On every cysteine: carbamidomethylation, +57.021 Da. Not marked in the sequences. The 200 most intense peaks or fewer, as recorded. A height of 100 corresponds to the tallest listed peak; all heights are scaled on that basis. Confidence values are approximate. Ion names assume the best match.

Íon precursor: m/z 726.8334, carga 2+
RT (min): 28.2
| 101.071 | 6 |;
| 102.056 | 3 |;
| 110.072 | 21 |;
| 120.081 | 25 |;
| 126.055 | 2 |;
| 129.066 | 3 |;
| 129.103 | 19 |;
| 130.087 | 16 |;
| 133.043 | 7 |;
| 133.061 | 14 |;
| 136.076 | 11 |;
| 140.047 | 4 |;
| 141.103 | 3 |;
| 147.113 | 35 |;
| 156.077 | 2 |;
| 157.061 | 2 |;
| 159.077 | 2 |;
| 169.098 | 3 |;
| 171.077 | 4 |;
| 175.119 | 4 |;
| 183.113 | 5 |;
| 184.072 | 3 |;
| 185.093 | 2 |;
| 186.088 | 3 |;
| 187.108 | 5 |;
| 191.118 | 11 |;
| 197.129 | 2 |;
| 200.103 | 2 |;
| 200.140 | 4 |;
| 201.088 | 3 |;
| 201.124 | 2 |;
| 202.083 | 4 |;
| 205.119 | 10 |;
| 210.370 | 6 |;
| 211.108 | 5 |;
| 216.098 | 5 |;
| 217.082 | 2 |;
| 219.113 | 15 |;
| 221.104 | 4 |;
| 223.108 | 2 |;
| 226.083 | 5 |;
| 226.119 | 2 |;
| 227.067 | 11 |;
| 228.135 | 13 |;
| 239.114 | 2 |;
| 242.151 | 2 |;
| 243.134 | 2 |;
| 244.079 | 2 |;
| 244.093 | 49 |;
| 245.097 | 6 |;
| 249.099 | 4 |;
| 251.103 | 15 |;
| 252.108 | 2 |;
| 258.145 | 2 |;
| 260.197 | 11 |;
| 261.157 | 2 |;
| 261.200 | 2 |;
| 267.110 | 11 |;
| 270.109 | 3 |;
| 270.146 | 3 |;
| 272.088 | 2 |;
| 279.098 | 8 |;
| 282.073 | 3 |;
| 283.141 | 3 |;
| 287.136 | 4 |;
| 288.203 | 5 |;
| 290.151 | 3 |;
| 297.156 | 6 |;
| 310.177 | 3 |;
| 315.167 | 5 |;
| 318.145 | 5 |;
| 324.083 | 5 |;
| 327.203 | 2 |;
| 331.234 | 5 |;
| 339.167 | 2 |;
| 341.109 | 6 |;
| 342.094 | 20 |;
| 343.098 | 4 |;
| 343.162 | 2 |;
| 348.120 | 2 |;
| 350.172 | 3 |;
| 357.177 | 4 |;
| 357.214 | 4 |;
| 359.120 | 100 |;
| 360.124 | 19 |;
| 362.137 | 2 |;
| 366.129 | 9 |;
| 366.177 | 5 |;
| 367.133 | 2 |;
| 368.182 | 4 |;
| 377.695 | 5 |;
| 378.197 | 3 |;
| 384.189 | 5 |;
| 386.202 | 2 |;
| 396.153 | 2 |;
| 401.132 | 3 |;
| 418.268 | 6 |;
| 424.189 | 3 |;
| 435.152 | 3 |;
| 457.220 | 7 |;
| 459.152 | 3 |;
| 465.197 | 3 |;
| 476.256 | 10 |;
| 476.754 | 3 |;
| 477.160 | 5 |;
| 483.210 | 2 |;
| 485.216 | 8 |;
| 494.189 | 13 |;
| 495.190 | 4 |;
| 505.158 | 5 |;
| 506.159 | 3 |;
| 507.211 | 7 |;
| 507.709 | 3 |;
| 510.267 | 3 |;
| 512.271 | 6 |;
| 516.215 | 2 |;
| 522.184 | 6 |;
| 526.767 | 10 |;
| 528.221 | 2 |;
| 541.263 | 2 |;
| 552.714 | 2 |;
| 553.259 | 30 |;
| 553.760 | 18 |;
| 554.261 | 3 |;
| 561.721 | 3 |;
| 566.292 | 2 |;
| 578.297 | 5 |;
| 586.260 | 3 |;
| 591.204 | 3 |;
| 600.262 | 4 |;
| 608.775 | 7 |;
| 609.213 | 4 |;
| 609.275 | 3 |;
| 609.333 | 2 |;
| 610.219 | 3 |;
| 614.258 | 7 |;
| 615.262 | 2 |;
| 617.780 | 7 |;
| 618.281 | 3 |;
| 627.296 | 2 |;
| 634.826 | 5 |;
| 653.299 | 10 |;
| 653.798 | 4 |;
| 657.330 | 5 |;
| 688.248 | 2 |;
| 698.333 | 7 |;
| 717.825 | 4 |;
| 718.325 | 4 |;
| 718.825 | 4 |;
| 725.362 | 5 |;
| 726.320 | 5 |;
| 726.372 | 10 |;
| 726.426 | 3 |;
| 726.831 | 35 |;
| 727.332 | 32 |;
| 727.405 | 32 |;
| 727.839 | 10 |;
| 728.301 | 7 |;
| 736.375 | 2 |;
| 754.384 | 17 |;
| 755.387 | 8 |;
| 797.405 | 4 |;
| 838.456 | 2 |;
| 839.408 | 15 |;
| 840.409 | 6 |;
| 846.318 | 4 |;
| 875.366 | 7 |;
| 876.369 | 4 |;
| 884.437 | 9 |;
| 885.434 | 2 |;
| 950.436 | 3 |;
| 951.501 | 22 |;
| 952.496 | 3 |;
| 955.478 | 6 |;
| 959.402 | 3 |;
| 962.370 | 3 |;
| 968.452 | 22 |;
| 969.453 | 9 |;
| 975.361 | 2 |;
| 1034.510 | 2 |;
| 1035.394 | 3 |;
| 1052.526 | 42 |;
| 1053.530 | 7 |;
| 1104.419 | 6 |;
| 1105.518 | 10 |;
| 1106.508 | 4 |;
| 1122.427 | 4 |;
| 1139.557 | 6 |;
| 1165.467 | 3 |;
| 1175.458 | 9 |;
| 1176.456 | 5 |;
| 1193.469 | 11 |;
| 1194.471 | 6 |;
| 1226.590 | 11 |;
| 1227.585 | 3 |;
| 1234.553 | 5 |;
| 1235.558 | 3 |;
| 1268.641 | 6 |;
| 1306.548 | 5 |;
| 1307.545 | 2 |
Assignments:
y1+ +K: 147.113
y2+ +I: 260.197
y3+ +A: 331.234
y4+ +S: 418.268
y5+ +C: 578.297
y7+ +NF: 839.408
y8+ +E: 968.452
y9+ +H: 1105.518
y9++: 553.259
y10+ +E: 1234.553
y10++: 617.780
y11++ +A: 653.299
b2+ +FA: 219.113
b4+ +EH: 485.216
b5+ +E: 614.258
b7+ +NF: 875.366
b8+ +C: 1035.394
b9+ +S: 1122.427
b9++: 561.721
b10+ +A: 1193.469
b11+ +I: 1306.548
y1-H2O+: 129.103
y1-NH3+: 130.087
y8-H2O+: 950.436
y10-H2O++: 608.775
b9-H2O+: 1104.419
b9-H2O++: 552.714
b10-H2O+: 1175.458
a2+: 191.118
a4+: 457.220
a5+: 586.260
a10+: 1165.467
p-H2O++: 717.825
p-NH3++: 718.325
p++: 726.831
internal EHE: 396.153
internal HENF: 528.221
immonium E: 102.056
immonium H: 110.072
immonium F: 120.081
immonium C(cam): 133.043
y2+ 13C: 261.200
y9++ 13C: 553.760
y9++ 13C2: 554.261
y10-H2O++ 13C: 609.275
b5+ 13C: 615.262
y10++ 13C: 618.281
y11++ 13C: 653.798
p-NH3++ 13C: 718.825
p++ 13C: 727.332
p++ 13C2: 727.839
y7+ 13C: 840.409
b7+ 13C: 876.369
y8+ 13C: 969.453
b10-H2O+ 13C: 1176.456
b10+ 13C: 1194.471
y10+ 13C: 1235.558
b11+ 13C: 1307.545
Proposed peptide: FAEHENFCSAIK
Confidence: confident, 99%
Chemical formula: C64H93N17O20S; Monoisotopic mass: 1451.6503 Da; Matched intensity: 37%; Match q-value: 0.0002; Protein match: Myotrophin-like (LOC116294760, A0A6P8HS28); Measured neutral mass: 1451.652 Da; Order not fixed by the main ion series: N6-F7

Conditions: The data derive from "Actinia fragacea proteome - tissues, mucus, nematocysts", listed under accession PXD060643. Organism: Actinia fragacea. Recorded for this sample: extract: SDT buffer protein extract, trypsin digest. Proteolytic enzyme: trypsin. Spectra were acquired by HCD fragmentation; the instrument was Q Exactive HF.